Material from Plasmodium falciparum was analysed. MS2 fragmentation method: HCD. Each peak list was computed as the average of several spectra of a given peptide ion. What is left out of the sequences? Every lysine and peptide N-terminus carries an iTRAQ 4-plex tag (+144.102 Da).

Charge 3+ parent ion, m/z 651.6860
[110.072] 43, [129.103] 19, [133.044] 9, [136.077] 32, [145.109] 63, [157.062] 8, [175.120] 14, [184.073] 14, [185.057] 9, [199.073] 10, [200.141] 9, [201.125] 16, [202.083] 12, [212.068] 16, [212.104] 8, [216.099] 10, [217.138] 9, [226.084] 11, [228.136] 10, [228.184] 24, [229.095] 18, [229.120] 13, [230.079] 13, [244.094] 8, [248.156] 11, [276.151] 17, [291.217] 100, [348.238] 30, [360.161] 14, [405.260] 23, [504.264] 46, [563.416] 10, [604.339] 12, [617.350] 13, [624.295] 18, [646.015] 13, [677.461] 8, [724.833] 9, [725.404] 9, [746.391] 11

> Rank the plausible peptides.
MLDLETNSNNNKK - confident

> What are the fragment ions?
- 291.217: y1
- 145.109: tag ion
- 504.264: b3
- 276.151: b1
- 646.015: prec-NH3³⁺
- 617.350: b4
- 604.339: y8²⁺
- 248.156: a1
- 746.391: b5
- 563.416: y2
- 725.404: y10²⁺
- 677.461: y3

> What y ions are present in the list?
y1, y2, y3, y8 and y10.